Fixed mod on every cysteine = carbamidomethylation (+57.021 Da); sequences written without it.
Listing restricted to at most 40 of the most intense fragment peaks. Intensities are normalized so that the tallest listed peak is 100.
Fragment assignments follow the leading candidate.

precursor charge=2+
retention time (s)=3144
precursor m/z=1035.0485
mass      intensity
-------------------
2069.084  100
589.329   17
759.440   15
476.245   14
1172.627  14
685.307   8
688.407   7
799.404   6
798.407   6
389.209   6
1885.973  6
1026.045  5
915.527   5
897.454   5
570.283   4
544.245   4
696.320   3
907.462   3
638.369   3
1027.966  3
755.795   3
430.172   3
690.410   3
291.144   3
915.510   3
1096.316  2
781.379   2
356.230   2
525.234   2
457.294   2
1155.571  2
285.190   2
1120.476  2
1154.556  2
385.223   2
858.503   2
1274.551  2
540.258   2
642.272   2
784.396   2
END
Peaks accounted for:
ion	m/z
y3+	389.21
y4+	476.25
y5+	589.33
y6+	688.41
y7+	759.44
y8+	858.50
y9+	915.53
y11+	1172.63
y18++	907.46
b7+	570.28
b8+	685.31
b9+	798.41
b10+	897.45
b12+	1154.56
y15-NH3++	799.40
parent-H2O++	1026.05
parent+	2069.08
Top hit: ALAGAADDLVEQGVAVISVDR
Assignment confidence: almost certain
Alternatives: none
Mods: none | Formula: C88H149N25O32 | Monoisotopic mass: 2068.0800 Da | Precursor mass error: +1.2 ppm | Share of listed intensity explained: 79% | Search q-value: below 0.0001 | From protein: Inositol ABC transporter, periplasmic inositol-binding protein IbpA (ibpA, A0A0H3C834) | Measured neutral mass: 2068.082 Da

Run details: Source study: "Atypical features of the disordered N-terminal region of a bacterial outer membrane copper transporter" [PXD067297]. The analysed material came from Caulobacter vibrioides NA1000. The sample was digested using trypsin. The measurements were made on timsTOF Pro.